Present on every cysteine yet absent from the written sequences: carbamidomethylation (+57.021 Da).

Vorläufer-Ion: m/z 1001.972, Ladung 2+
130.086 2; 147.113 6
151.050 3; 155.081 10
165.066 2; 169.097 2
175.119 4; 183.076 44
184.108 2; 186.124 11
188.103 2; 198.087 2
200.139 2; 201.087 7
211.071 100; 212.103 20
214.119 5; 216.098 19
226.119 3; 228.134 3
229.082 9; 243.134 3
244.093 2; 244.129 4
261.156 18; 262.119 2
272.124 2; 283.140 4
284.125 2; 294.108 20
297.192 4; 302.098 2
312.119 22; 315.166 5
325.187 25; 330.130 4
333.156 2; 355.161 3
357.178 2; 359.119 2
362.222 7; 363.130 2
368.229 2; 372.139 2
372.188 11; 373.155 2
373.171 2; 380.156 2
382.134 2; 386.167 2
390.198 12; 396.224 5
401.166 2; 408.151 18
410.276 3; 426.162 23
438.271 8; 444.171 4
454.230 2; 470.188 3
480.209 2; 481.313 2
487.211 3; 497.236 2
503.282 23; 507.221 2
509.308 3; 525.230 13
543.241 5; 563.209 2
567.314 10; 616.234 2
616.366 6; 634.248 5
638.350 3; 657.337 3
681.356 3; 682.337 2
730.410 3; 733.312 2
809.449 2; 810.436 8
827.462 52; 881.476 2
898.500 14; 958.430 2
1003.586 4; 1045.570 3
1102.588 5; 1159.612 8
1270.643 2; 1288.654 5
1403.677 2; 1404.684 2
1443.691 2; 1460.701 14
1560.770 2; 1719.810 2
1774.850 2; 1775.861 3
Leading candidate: [Acetyl]-DATNVGDEGGFAPNILENK
Est. probability: 99%
Mods: acetylation on the N-terminus
Explained intensity: 75%
Bonds covered: 17 of 18
Protein: Alpha-enolase (ENO1, P06733)
Residues: 203-221
Protein's organism: Homo sapiens
Order not fixed by the main ion series: D1-A2
Annotated peaks: 211.071 b2-18, 827.462 y7, 325.187 internal-PNI, 503.282 y4, 426.162 b4-18, 312.119 b3-18, 212.103 internal-PN, 216.098 internal-TN, 261.156 y2, 898.500 y8, 1460.701 y14, 525.230 b5-18, 390.198 y3, 186.124 internal-NV-28, 372.188 y3-18, 567.314 internal-PNILE, 229.082 b2, 438.271 internal-PNIL, 1159.612 y11, 810.436 y7-17, 201.087 a2, 616.366 y5, 147.113 y1, 214.119 internal-NV, 396.224 internal-APNI, 315.166 internal-TNV, 543.241 b5, 1288.654 y12, 1102.588 y10, 244.129 y2-17, 444.171 b4, 330.130 b3, 283.140 internal-APN, 730.410 y6, 1045.570 y9, 681.356 internal-PNILEN, 1775.861 y17 isotope, 243.134 internal-LE, 228.134 internal-NI, 373.171 y3-17, 198.087 internal-TN-18, 1404.684 y13 isotope, 130.086 y1-17, 200.139 internal-NI-28, 1403.677 y13, 809.449 y7-18, 302.098 internal-GDE, 357.178 internal-LEN, 262.119 internal-GGF, 386.167 internal-NVGD, 359.119 internal-GDEG, 169.097 internal-AP, 333.156 internal-GGFA, 184.108 internal-PN-28, 1774.850 y17, 188.103 internal-TN-28, 272.124 internal-VGD, 1270.643 y12-18, 881.476 y8-17, 244.093 internal-EN, 401.166 internal-VGDE

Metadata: The analysed material came from Homo sapiens. Protein digestion was performed with trypsin. Fragment ions were generated by HCD.